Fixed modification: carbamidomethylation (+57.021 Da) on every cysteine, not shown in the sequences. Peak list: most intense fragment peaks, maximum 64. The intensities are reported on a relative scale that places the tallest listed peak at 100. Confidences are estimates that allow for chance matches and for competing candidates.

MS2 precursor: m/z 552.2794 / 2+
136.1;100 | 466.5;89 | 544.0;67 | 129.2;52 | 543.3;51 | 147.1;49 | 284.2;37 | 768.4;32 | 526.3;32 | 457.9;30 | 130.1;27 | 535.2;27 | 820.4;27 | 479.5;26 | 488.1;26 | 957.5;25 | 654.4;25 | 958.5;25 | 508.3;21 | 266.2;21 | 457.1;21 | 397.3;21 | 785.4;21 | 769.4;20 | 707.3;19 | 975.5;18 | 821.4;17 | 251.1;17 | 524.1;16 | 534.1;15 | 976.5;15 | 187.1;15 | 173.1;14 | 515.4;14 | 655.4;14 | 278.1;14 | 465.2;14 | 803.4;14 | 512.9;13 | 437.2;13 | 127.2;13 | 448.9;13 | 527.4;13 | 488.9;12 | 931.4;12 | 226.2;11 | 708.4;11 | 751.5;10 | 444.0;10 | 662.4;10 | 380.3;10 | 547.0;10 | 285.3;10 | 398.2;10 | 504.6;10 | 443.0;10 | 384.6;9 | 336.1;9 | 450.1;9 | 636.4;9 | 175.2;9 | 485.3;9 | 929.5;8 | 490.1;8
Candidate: GDYNKELHK [highly likely, 85%] / GDYNKEIHK [less likely, 10%]
Monoisotopic mass: 1102.5407 Da
Cleavages seen: 7 of 8
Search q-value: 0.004
Measured neutral mass: 1102.544 Da
Termini: one end was not made by the enzyme
Residues whose order the peaks leave open: G1-D2
Annotation, assuming the first: y1 147.1; y2 284.2; y3 397.3; y4 526.3; y5 654.4; y6 768.4; y7 931.4; y7^2 466.5; b2 173.1; b3 336.1; b6 707.3; b7 820.4; b8 957.5; y1-18 129.2; y2-18 266.2; y4-18 508.3; y5-18 636.4; b7-17 803.4; a8 929.5; prec-18^2 543.3; immonium Y 136.1; y4 isotope 527.4; b6 isotope 708.4; y6 isotope 769.4; b7 isotope 821.4

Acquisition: Organism of origin: Sus scrofa domesticus. Sample details: strain: Duroc; material: seminal plasma extracellular vesicles; method: nano-LC C18, Orbitrap Fusion Lumos, positive mode, data-dependent acquisition. Digestion: trypsin. MS2 fragmentation method: HCD. MS2 resolution: low (0.5 m/z tolerance).